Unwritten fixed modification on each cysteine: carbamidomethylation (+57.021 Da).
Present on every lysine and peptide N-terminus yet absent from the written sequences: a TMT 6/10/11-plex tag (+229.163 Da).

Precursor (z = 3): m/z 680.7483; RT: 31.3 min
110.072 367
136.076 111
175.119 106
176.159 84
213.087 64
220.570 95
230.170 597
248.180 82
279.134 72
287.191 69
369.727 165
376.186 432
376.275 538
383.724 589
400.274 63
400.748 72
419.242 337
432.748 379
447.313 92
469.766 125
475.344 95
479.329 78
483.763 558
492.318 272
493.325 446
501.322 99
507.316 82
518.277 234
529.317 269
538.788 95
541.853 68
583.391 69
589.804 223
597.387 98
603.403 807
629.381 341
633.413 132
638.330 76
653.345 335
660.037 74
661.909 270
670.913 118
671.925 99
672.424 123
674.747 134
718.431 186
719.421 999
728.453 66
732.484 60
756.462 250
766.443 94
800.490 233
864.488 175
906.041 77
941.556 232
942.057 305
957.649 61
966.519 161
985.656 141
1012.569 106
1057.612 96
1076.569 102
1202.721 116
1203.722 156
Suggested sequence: GLEPKPIEN[Deamidated]GAVK (very high, 99%)
Modified residues: deamidation on N9 | Molecular formula: C84[13C]12H161N18[15N]3O26 | Calculated mass: 2039.2235 Da | Share of listed intensity explained: 37% | Cleavages seen: 9 of 12 | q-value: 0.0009 | Measured neutral mass: 2039.223 Da | Residues whose order the peaks leave open: P4-K5, P6-I7, G10-A11
Fragment annotation:
110.072 367 ?
136.076 111 ?
175.119 106 ?
176.159 84 ?
213.087 64 ?
220.570 95 ?
230.170 597 whole tag
248.180 82 ?
279.134 72 ?
287.191 69 b1
369.727 165 ?
376.186 432 ?
376.275 538 y1
383.724 589 ?
400.274 63 b2
400.748 72 ?
419.242 337 ?
432.748 379 ?
447.313 92 ?
469.766 125 ?
475.344 95 y2
479.329 78 ?
483.763 558 ?
492.318 272 b5^2
493.325 446 ?
501.322 99 a3
507.316 82 ?
518.277 234 ?
529.317 269 b3
538.788 95 ?
541.853 68 ?
583.391 69 ?
589.804 223 ?
597.387 98 b7^2
603.403 807 y4
629.381 341 ?
633.413 132 ?
638.330 76 ?
653.345 335 ?
660.037 74 ?
661.909 270 b8^2
670.913 118 ?
671.925 99 ?
672.424 123 ?
674.747 134 parent-H2O^3
718.431 186 y5
719.421 999 b9^2
728.453 66 ?
732.484 60 ?
756.462 250 y10^2
766.443 94 ?
800.490 233 ?
864.488 175 ?
906.041 77 ?
941.556 232 ?
942.057 305 ?
957.649 61 ?
966.519 161 ?
985.656 141 ?
1012.569 106 ?
1057.612 96 y8
1076.569 102 ?
1202.721 116 ?
1203.722 156 ?

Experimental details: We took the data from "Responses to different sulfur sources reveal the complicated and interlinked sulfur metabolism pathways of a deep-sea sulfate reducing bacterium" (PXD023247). Biological source: Oceanidesulfovibrio marinus. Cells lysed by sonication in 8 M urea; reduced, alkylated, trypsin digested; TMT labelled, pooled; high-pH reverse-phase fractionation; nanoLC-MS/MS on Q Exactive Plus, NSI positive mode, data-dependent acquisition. Experimental condition: run type: fraction series; strain: CS1; material: cells. Enzymatic digestion was performed using trypsin. MS instrument: Q Exactive Plus | fragmentation: HCD.